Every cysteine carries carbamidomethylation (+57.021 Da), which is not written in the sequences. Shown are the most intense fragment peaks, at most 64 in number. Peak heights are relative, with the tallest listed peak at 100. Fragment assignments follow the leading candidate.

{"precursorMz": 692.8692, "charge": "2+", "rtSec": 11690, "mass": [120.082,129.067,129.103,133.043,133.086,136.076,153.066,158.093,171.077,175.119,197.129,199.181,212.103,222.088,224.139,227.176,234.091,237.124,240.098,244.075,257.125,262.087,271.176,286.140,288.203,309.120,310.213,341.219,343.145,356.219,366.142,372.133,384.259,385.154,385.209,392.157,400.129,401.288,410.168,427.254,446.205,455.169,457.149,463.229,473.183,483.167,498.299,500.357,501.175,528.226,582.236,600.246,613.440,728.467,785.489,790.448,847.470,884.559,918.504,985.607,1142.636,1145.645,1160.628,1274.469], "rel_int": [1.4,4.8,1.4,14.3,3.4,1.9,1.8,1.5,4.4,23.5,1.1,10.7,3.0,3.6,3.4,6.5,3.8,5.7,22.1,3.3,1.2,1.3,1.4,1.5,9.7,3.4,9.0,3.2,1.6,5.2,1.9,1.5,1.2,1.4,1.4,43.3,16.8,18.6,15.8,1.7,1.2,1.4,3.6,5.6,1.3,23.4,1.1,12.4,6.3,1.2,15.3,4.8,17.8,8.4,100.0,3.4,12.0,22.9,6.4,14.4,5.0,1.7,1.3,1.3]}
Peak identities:
y(1) +R: 175.119
y(2) +L: 288.203
y(3) +L: 401.288
y(4) +V: 500.357
y(5) +I: 613.440
y(6) +D: 728.467
y(7) +G: 785.489
y(8) +V: 884.559
y(9) +T: 985.607
y(10) +C: 1145.645
b(2) +(pyro)-QQ: 240.098
b(3) +C: 400.129
b(4) +T: 501.175
b(5) +V: 600.246
y(1)-17: 158.093
y(2)-17: 271.176
y(3)-17: 384.259
b(2)-18: 222.088
b(4)-18: 483.167
b(5)-18: 582.236
a(2): 212.103
a(3): 372.133
a(4): 473.183
internal LL-28: 199.181
internal LL: 227.176
internal CT-28: 234.091
internal CT-18: 244.075
internal CT: 262.087
internal GDI: 286.140
internal VGDI: 385.209
Imm-C(cam): 133.043
Candidates, best first: {"(pyro)-QQCTVGDIVLLR": "firm, 99%"}
PTMs: cyclisation to pyroglutamate on the N-terminus | Error: +4.2 ppm | Explained intensity: 70% | Bonds covered: 10 of 11 | Protein's organism: Homo sapiens | Measured neutral mass: 1383.724 Da | Residues whose order the peaks leave open: Q1-Q2

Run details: This one is from Homo sapiens. Recorded for this sample: strain: HEK293T; material: cells; method: Q Exactive, data-dependent MS/MS. Fragment ions were generated by HCD.